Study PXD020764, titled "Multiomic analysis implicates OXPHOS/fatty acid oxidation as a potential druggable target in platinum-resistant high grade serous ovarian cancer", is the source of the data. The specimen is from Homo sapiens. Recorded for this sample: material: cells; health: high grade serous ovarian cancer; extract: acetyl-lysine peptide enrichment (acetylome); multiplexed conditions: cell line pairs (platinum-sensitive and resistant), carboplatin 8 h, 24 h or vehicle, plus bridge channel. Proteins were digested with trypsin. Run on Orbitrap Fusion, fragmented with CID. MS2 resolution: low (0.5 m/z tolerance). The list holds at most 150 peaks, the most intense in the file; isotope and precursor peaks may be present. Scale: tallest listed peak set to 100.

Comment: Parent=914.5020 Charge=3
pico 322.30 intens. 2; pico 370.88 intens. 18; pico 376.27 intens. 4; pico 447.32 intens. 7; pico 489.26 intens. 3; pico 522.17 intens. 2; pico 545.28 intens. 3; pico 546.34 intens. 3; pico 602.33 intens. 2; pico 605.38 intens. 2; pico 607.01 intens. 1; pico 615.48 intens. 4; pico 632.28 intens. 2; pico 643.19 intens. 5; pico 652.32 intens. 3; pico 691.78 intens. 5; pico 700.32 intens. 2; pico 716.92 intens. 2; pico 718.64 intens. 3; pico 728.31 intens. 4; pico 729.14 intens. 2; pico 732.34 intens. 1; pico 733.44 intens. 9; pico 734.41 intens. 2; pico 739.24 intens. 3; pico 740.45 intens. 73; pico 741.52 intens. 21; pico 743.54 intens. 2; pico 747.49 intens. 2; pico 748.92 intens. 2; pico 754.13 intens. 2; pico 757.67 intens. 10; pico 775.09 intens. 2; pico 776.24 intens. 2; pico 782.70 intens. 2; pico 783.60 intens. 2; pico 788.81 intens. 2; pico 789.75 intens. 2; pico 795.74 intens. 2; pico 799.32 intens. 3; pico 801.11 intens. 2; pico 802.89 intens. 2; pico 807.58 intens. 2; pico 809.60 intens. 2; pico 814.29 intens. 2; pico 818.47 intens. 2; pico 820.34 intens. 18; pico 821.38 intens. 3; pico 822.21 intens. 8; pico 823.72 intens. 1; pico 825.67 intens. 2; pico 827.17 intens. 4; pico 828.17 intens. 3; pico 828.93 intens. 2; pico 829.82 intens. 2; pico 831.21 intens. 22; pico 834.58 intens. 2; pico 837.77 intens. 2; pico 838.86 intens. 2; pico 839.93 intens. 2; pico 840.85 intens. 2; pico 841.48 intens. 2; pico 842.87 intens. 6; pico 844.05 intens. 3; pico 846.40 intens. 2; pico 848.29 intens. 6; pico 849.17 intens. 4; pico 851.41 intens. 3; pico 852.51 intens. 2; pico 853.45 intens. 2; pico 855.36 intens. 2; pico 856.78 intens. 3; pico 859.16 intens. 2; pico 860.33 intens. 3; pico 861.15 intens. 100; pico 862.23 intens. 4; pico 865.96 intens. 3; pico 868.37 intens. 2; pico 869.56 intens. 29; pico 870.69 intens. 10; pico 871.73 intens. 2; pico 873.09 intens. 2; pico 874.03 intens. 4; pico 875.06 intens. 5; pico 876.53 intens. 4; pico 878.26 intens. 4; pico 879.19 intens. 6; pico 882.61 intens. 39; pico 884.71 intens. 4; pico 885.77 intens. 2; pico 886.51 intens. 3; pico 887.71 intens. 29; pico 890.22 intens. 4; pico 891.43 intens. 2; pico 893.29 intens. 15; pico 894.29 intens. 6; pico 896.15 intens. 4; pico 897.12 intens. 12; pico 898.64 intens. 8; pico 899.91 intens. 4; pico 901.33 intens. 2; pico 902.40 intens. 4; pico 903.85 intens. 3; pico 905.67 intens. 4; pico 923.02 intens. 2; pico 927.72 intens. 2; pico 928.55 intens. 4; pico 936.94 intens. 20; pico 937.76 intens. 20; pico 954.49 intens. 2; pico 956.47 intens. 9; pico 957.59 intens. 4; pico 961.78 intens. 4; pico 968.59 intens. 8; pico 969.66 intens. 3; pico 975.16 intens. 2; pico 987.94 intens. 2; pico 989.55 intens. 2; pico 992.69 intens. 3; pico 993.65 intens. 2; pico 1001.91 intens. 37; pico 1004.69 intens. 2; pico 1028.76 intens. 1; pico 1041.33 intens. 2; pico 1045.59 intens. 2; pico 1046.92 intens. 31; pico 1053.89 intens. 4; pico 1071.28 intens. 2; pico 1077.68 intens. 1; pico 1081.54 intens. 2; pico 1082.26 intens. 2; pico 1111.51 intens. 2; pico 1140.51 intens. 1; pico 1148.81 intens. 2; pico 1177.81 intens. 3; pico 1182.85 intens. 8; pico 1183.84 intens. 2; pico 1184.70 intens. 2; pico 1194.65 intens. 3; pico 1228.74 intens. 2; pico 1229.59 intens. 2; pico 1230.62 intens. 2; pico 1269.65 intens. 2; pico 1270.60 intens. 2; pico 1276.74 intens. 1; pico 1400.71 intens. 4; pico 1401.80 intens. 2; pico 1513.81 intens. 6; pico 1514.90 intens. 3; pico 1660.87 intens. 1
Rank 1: [+229.1629]-SVESTSPEPSK[+42.0106]IM[+15.9949]LVEPPVAK[+229.1629] [90%]
Monoisotopic mass: 2740.4974 Da; Error: -4.8 ppm; Bonds covered: 12 of 20; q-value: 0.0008; Species: Homo sapiens; Residues the ladder does not order: S1-E3, S4-T5, P7-S10, P17-V19
Assigned peaks: 370.88 y5(2+); 376.27 y1; 447.32 y2; 545.28 b3; 733.44 b5; 734.41 b5 M+1; 740.45 y5; 741.52 y5 M+1; 757.67 b12(2+); 820.34 b6; 821.38 b6 M+1; 831.21 b13(2+); 869.56 y6; 870.69 y6 M+1; 887.71 b14(2+); 936.94 b15(2+); 968.59 y7; 969.66 y7 M+1; 1001.91 b16(2+); 1230.62 b10; 1400.71 b11; 1401.80 b11 M+1; 1513.81 b12; 1514.90 b12 M+1